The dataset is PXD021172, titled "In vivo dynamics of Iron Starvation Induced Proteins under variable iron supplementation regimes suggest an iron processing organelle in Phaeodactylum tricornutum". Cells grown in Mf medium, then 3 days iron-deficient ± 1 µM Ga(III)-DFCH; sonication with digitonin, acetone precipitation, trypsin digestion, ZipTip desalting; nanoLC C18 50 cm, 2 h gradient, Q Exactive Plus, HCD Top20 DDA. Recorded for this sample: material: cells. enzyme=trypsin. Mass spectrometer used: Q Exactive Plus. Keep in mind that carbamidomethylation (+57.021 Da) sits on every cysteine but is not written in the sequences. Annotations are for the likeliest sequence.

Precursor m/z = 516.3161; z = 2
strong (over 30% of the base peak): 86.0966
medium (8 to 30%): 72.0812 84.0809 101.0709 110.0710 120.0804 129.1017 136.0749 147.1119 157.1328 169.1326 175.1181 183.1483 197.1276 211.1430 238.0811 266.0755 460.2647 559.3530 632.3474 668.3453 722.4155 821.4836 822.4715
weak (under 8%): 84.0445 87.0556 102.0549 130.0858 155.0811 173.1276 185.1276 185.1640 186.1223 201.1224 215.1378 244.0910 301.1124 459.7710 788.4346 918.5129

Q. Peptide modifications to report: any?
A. No reportable modification.

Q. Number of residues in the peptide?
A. Length: 9 residues.

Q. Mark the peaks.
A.
* 175.1181 = y1+
* 559.3530 = y5+
* 722.4155 = y6+
* 821.4836 = y7+
* 459.7710 = y8++
* 211.1430 = b2+
* 183.1483 = a2+
* 157.1328 = int IA-CO
* 169.1326 = int PV-CO
* 185.1276 = int IA
* 197.1276 = int PV
* 215.1378 = int TI
* 72.0812 = imm V
* 86.0966 = imm L/I
* 136.0749 = imm Y

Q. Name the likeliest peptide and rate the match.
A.
#1 LPVYTIAVR	99%

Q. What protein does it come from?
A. Uncharacterized protein (PTTT1_LOCUS54960, A0A8J9TG35), residues 60 to 68.

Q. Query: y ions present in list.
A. y1, y5, y6, y7 and y8.

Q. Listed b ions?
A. b2.